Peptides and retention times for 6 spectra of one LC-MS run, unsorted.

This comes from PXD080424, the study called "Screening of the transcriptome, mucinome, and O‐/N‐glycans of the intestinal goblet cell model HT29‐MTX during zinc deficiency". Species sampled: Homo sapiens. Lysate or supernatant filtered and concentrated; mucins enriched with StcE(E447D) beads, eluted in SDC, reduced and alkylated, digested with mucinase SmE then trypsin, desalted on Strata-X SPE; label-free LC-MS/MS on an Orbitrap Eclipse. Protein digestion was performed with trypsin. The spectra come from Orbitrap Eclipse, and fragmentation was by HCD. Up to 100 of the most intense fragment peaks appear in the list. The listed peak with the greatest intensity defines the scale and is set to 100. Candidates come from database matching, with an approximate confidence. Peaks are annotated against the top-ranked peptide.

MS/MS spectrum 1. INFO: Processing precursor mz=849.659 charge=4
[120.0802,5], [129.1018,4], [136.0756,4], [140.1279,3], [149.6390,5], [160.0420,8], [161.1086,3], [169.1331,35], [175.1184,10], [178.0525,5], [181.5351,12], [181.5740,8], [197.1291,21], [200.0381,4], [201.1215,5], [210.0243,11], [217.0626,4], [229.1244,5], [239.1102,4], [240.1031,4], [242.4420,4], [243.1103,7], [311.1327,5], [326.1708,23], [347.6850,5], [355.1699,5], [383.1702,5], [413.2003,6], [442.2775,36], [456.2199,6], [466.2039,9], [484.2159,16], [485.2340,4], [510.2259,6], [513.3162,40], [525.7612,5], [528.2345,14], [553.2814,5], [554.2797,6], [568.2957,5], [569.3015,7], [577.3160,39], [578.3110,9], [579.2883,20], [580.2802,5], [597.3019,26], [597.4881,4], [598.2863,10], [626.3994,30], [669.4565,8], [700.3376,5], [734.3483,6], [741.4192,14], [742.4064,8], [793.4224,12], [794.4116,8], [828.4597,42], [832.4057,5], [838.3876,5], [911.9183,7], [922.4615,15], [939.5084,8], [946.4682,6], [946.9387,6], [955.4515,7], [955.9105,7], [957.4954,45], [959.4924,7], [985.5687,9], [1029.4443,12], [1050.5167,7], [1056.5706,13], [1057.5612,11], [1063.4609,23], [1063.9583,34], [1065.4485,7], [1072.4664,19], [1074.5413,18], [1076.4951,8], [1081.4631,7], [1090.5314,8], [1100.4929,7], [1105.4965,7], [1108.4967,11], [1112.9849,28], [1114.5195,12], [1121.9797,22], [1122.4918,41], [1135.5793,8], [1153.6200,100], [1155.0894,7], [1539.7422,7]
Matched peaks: {"175.1184": "y1", "442.2775": "y4", "513.3162": "y5", "626.3994": "y6", "741.4192": "y7", "828.4597": "y8", "957.4954": "y9", "1056.5706": "y10", "1153.6200": "y11", "577.3160": "y11++", "383.1702": "b4", "484.2159": "b5", "597.3019": "b6", "347.6850": "b7++", "793.4224": "b8", "922.4615": "b9", "1050.5167": "b10", "525.7612": "b10++", "554.2797": "b11++", "838.3876": "b16++", "911.9183": "b17++", "1072.4664": "b20++", "1121.9797": "b21++", "466.2039": "b5-H2O", "579.2883": "b6-H2O", "1090.5314": "b11-NH3", "1063.4609": "b20-H2O++", "1063.9583": "b20-NH3++", "1112.9849": "b21-H2O++", "456.2199": "a5", "569.3015": "a6", "169.1331": "internal PV-CO", "197.1291": "internal PV", "326.1708": "internal PVE", "528.2345": "internal PVESD", "120.0802": "F immonium"}
Rank 1: SGTHTLPVEQGDMQGHFSM(ox)SVPVESDIAPVAR (highly likely); else SGTHTLPVEQGDM(ox)QGHFSMSVPVESDIAPVAR (less likely)
The doubt is over which residue is modified.
Retention time: 57.1 min

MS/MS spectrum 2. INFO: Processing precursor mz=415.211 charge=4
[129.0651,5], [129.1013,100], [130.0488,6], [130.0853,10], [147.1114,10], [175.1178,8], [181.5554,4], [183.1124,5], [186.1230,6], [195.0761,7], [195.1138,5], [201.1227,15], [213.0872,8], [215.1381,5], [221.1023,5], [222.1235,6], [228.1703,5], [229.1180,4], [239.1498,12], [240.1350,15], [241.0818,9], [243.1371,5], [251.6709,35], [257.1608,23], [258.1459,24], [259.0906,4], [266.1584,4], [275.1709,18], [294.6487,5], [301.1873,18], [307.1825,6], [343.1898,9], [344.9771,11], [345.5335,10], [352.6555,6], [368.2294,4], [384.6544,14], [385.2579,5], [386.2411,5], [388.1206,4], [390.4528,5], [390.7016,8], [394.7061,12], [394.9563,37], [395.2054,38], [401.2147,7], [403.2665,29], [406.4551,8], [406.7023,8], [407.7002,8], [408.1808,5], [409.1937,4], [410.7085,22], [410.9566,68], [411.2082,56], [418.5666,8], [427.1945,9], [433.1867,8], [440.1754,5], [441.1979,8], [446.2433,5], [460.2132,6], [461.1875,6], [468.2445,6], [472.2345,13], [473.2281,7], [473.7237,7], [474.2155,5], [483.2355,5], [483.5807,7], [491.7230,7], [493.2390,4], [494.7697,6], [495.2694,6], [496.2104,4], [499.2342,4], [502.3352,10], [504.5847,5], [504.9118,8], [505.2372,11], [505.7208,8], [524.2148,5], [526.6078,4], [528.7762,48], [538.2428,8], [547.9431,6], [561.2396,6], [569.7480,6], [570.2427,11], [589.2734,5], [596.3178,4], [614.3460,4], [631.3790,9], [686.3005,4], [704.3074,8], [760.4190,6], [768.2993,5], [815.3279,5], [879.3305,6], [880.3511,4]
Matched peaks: {"147.1114": "y1", "275.1709": "y2", "403.2665": "y3", "502.3352": "y4", "251.6709": "y4++", "631.3790": "y5", "760.4190": "y6", "494.7697": "y8++", "418.5666": "y10+++", "129.1013": "y1-H2O", "130.0853": "y1-NH3", "257.1608": "y2-H2O", "258.1459": "y2-NH3", "385.2579": "y3-H2O", "386.2411": "y3-NH3", "614.3460": "y5-NH3", "241.0818": "b2-NH3", "388.1206": "b3-NH3", "768.2993": "b6-NH3", "384.6544": "b6-NH3++", "441.1979": "b7-NH3++", "505.7208": "b8-NH3++", "569.7480": "b9-H2O++", "570.2427": "b9-NH3++", "410.7085": "precursor-H2O++++", "410.9566": "precursor-NH3++++", "411.2082": "precursor-NH3++++ isotope", "495.2694": "y8++ isotope"}
Rank 1: QEM(ox)HKDLEEVKQK (almost certain)
Retention time: 19.1 min

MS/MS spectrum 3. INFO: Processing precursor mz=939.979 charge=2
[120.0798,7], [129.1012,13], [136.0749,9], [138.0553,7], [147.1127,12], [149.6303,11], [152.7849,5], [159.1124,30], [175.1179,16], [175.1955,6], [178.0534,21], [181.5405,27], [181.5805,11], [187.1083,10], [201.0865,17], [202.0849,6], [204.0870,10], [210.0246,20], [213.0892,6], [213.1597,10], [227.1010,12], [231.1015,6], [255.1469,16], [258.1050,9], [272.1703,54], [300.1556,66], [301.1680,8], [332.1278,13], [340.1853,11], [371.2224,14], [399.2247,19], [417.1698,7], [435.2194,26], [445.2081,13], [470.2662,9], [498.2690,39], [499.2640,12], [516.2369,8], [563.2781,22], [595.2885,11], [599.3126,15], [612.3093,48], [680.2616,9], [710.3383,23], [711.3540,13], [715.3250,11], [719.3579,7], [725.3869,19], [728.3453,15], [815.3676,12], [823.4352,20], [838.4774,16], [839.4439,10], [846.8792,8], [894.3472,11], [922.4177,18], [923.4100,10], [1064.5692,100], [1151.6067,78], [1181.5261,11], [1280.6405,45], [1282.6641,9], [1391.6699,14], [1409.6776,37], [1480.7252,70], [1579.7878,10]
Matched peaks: {"175.1179": "y1", "272.1703": "y2", "498.2690": "y4", "612.3093": "y5", "725.3869": "y6", "838.4774": "y7", "1064.5692": "y9", "1151.6067": "y10", "1280.6405": "y11", "1409.6776": "y12", "1480.7252": "y13", "1579.7878": "y14", "300.1556": "b3", "399.2247": "b4", "470.2662": "b5", "599.3126": "b6", "728.3453": "b7", "815.3676": "b8", "255.1469": "y2-NH3", "595.2885": "y5-NH3", "1391.6699": "y12-H2O", "710.3383": "b7-H2O", "201.0865": "internal AE", "213.1597": "internal LV", "227.1010": "internal PE", "340.1853": "internal PEL"}
Rank 1: ADLVAEESPELLNPEPR (almost certain)
Retention time: 59.4 min

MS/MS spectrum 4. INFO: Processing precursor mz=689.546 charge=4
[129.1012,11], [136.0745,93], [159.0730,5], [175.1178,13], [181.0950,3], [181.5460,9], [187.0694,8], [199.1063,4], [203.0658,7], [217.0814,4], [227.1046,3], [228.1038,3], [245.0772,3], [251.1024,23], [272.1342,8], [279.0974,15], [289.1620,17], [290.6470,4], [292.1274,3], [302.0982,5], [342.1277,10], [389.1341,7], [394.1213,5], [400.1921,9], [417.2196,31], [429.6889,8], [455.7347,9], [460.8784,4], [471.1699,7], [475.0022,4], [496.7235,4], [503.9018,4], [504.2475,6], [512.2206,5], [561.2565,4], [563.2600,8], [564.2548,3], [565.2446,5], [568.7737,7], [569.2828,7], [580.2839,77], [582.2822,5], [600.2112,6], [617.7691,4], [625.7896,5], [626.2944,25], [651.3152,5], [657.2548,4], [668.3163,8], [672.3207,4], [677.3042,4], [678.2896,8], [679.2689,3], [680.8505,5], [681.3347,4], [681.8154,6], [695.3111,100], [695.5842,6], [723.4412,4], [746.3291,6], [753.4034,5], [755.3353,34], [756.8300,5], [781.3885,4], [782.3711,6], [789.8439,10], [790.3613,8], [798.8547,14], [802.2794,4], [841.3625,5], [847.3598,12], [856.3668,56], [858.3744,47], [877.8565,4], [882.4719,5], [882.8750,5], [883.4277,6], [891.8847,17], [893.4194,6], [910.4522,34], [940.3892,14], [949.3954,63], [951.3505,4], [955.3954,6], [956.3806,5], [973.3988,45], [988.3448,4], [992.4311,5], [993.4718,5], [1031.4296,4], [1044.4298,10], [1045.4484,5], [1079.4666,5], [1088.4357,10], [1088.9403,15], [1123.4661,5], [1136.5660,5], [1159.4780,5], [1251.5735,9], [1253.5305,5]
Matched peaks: {"175.1178": "y1", "289.1620": "y2", "417.2196": "y3", "580.2839": "y4", "290.6470": "y4++", "695.3111": "y5", "858.3744": "y6", "429.6889": "y6++", "973.3988": "y7", "1044.4298": "y8", "1159.4780": "y9", "199.1063": "b3++", "512.2206": "b4", "668.3163": "b5", "910.4522": "b7", "455.7347": "b7++", "1136.5660": "b9", "568.7737": "b9++", "1251.5735": "b10", "626.2944": "b10++", "460.8784": "b11+++", "755.3353": "b12++", "503.9018": "b12+++", "798.8547": "b13++", "856.3668": "b14++", "891.8847": "b15++", "949.3954": "b16++", "1088.4357": "b18++", "272.1342": "y2-NH3", "400.1921": "y3-NH3", "563.2600": "y4-NH3", "677.3042": "y5-H2O", "678.2896": "y5-NH3", "841.3625": "y6-NH3", "955.3954": "y7-H2O", "956.3806": "y7-NH3", "679.2689": "y11-H2O++", "651.3152": "b5-NH3", "893.4194": "b7-NH3", "617.7691": "b10-NH3++", "681.8154": "b11-H2O++", "746.3291": "b12-H2O++", "789.8439": "b13-H2O++", "847.3598": "b14-H2O++", "882.8750": "b15-H2O++", "940.3892": "b16-H2O++", "187.0694": "internal DA", "203.0658": "internal SD", "217.0814": "internal ES", "227.1046": "internal EP", "245.0772": "internal ED", "251.1024": "internal DY-CO", "279.0974": "internal DY", "292.1274": "internal YQ", "302.0982": "internal DAD", "342.1277": "internal PED", "394.1213": "internal DYD", "471.1699": "internal EPED", "600.2112": "internal PEDEE", "136.0745": "Y immonium", "1088.9403": "b18++ isotope"}
Rank 1: KMHDRLEPEDEESDADYDYQNR (almost certain)
Retention time: 38.3 min

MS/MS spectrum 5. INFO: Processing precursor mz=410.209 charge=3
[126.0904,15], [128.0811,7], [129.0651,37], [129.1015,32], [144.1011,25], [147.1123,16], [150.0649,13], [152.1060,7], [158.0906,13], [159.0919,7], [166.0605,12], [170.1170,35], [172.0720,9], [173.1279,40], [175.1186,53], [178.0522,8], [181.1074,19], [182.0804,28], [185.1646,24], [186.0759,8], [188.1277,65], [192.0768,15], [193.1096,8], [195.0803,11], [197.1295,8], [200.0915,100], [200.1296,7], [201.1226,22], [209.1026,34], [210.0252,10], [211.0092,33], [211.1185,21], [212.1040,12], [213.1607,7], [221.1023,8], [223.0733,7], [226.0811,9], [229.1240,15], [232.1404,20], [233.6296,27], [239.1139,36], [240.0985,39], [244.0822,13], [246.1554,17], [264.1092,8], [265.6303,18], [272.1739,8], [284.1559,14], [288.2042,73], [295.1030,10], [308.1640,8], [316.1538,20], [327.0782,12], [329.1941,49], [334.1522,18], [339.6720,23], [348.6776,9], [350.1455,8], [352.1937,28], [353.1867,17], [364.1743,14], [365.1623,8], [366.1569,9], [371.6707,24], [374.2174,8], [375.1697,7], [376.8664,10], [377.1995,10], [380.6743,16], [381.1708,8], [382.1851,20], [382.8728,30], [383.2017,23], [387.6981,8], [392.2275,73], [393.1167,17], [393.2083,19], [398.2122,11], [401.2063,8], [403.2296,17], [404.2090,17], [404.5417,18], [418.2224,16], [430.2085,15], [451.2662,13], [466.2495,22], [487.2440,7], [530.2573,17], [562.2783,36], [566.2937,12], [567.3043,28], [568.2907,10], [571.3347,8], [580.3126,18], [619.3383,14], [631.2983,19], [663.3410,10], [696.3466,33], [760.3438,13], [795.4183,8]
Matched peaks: {"175.1186": "y1", "246.1554": "y2", "530.2573": "y4", "265.6303": "y4++", "631.2983": "y5", "316.1538": "y5++", "760.3438": "y6", "380.6743": "y6++", "430.2085": "y7++", "158.0906": "y1-NH3", "329.1941": "y3-CH4SO", "466.2495": "y4-CH4SO", "233.6296": "y4-CH4SO++", "567.3043": "y5-CH4SO", "284.1559": "y5-CH4SO++", "696.3466": "y6-CH4SO", "348.6776": "y6-CH4SO++", "371.6707": "y6-H2O++", "398.2122": "y7-CH4SO++", "239.1139": "b2-H2O", "240.0985": "b2-NH3", "352.1937": "b3-H2O", "353.1867": "b3-NH3", "451.2662": "b4-H2O", "580.3126": "b5-H2O", "404.2090": "precursor-H2O+++", "404.5417": "precursor-H2O+++ isotope"}
Rank 1: QQLVETHM(ox)AR (highly likely)
Retention time: 22.8 min

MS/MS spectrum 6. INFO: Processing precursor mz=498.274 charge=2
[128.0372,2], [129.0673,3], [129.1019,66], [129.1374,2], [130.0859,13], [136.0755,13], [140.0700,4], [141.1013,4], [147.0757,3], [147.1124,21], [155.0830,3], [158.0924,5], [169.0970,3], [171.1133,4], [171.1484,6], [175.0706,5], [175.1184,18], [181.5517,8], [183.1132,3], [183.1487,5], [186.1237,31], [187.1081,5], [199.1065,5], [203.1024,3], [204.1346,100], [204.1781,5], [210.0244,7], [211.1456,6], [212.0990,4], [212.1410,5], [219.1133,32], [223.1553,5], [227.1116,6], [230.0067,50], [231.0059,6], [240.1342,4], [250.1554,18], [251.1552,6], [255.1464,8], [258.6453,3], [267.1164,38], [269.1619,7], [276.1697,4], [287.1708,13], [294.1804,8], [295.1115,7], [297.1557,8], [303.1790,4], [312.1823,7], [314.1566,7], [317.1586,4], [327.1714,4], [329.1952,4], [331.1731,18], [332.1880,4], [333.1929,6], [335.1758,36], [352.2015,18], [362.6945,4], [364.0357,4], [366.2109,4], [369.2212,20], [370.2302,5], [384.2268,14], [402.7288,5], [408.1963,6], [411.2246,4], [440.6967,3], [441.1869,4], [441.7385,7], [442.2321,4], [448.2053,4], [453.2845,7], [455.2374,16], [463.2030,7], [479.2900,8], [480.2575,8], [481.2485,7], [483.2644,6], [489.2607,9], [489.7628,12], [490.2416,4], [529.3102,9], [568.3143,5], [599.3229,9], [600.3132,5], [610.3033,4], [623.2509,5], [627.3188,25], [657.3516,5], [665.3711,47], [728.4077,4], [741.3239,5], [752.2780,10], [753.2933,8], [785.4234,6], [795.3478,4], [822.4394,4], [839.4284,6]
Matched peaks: {"175.1184": "y1", "369.2212": "y3", "568.3143": "y5", "665.3711": "y6", "333.1929": "y6++", "175.0706": "b2", "331.1731": "b3", "627.3188": "b6", "362.6945": "b7++", "411.2246": "b8++", "158.0924": "y1-NH3", "255.1464": "y2-NH3", "352.2015": "y3-NH3", "480.2575": "y4-NH3", "402.7288": "y7-NH3++", "481.2485": "b5-H2O", "610.3033": "b6-NH3", "147.0757": "a2", "303.1790": "a3", "599.3229": "a6", "489.2607": "precursor-H2O++", "489.7628": "precursor-NH3++", "297.1557": "internal PAQ"}
Rank 1: SSRPAQPPR (highly likely)
Retention time: 15.9 min